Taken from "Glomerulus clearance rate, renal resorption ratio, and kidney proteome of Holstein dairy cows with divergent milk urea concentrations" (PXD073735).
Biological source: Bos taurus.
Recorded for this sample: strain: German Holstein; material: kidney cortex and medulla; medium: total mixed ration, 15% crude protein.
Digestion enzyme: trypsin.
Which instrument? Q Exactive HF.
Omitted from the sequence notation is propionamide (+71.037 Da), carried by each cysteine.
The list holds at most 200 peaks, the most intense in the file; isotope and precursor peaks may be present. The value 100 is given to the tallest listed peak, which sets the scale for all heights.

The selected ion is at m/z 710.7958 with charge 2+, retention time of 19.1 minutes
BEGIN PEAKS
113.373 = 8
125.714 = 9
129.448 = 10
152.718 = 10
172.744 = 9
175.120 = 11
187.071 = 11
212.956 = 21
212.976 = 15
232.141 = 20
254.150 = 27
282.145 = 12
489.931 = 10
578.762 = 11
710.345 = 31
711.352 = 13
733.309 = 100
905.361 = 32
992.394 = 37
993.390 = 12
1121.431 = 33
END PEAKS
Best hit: EGIESGDP(ox)GTDDGR (likely, 70%)
Measured neutral mass: 1419.577 Da
What each peak is:
175.120 y1
187.071 b2
232.141 y2
282.145 b3-H2O
733.309 y7
905.361 y9
992.394 y10
993.390 y10 13C
1121.431 y11